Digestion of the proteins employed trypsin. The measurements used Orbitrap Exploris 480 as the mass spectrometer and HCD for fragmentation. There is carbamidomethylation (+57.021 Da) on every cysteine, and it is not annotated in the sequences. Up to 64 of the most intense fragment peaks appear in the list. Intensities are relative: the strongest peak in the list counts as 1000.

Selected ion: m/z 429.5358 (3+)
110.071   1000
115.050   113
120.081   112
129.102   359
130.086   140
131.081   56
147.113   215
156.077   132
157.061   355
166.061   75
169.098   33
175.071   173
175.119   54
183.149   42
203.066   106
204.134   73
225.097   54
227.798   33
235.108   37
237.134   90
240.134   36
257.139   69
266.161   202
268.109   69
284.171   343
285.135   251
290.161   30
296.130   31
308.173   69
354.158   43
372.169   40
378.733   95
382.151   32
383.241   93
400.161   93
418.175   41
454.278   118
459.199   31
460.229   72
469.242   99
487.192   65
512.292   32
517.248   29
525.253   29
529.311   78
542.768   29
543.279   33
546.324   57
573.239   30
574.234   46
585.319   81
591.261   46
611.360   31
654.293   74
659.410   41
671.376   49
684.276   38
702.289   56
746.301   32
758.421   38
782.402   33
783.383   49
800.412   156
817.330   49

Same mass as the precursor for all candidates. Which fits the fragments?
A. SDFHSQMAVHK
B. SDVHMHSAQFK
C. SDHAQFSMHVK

Select A (SDFHSQMAVHK). Matched b and y ions by option: 12 for A, 3 for B and 4 for C.

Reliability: 99%
Ions assigned: 110.071 immonium H | 120.081 immonium F | 129.102 y1-H2O | 130.086 y1-NH3 | 147.113 y1 | 175.071 a2 | 203.066 b2 | 225.097 int(HS) | 237.134 int(VH) | 257.139 int(FH-CO) | 266.161 y2-H2O | 284.171 y2 | 285.135 int(FH) | 308.173 int(AVH) | 354.158 int(FHS-H2O) | 372.169 int(FHS) | 383.241 y3 | 400.161 int(DFH) | 418.175 int(SQMA) | 454.278 y4 | 459.199 a4 | 460.229 y8-H2O++ | 469.242 y8++ | 487.192 b4 | 542.768 y9++ | 574.234 b5 | 585.319 y5 | 684.276 b6-H2O | 702.289 b6 | 782.402 y7-H2O | 783.383 y7-NH3 | 800.412 y7